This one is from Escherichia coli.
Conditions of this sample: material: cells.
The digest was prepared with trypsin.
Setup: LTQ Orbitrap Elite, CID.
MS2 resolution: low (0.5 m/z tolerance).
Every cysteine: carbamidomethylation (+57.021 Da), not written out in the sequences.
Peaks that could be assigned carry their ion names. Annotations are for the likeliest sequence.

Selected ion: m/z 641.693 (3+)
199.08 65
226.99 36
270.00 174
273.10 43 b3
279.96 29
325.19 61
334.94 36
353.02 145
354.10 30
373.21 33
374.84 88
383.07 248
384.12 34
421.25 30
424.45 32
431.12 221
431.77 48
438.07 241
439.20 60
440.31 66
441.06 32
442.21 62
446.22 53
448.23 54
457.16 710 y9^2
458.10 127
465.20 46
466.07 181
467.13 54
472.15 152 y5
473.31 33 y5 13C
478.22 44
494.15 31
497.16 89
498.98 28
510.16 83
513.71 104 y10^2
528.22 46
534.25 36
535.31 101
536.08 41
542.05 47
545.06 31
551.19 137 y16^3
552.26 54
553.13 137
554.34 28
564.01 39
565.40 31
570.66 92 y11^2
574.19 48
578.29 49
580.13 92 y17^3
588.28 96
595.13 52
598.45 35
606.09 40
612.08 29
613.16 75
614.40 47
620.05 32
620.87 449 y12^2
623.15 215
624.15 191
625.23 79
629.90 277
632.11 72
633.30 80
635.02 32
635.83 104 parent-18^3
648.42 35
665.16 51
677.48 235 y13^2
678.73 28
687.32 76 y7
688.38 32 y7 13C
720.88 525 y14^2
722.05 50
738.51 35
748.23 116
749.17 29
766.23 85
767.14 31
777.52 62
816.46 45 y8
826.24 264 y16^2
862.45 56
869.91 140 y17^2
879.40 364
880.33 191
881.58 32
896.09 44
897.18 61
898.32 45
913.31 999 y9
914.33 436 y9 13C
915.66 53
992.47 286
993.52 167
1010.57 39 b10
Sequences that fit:
  QGSPLSLTLIPESKPGNGK, 99%
Modified residues: none | Formula: C84H143N23O28 | Explained intensity: 42% | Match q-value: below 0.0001 | From protein: Regulator of sigma E protease (rseP, P0AEH2) | Position in protein: 279-297 | Neutral mass: 1922.057 Da | Order taken from the database: Q1-G2, P4-L5, S13-K14, P15-K19